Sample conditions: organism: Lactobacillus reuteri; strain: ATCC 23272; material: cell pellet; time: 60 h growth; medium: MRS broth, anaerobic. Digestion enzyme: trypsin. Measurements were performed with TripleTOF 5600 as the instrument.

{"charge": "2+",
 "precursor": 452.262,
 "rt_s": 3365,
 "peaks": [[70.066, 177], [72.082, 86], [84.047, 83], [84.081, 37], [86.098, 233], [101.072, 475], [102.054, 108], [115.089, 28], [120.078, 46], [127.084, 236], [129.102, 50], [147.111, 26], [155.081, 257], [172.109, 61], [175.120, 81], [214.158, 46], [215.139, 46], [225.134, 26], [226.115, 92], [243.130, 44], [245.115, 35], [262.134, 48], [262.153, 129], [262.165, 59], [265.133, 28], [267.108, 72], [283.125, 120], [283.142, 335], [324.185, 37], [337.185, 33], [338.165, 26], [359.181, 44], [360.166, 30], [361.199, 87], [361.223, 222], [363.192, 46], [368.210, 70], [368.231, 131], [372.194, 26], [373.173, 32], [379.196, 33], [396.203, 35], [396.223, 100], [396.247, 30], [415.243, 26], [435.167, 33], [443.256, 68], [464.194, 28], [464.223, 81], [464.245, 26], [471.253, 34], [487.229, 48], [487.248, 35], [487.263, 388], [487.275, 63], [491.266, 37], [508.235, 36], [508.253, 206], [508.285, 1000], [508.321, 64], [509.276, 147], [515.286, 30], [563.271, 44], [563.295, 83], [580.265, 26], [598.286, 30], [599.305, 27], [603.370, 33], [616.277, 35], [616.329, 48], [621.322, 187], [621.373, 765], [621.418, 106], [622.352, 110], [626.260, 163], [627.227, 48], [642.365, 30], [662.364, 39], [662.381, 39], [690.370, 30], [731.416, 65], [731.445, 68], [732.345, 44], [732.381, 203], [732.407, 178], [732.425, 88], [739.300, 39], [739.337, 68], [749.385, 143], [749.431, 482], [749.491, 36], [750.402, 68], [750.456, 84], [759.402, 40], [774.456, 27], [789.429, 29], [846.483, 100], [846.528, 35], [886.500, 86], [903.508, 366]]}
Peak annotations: 175.12: y1; 262.15: y2; 361.22: y3; 508.29: y4; 621.37: y5; 749.43: y6; 846.48: y7; 155.08: b2; 283.14: b3; 396.22: b4; 642.37: b6; 491.27: y4-NH3; 603.37: y5-H2O; 731.42: y6-H2O; 732.41: y6-NH3; 415.24: y7-NH3 2+; 265.13: b3-H2O; 379.20: b4-NH3; 127.08: a2; 368.23: a4; 443.26: precursor-H2O 2+; 903.51: precursor; 226.12: int(PQ); 70.07: Imm-P; 72.08: Imm-V; 84.05: Imm-Q-NH3; 86.10: Imm-L/I; 101.07: Imm-Q
Putative peptide: GPQIFVSR
Chance of being right: 99%
Modified residues: none; Formula: C41H66N12O11; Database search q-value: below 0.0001; Protein: Transcription termination/antitermination protein NusA (nusA, A5VJD7); Residues: 202-209; Observed mass: 902.509 Da; Residues whose order the peaks leave open: none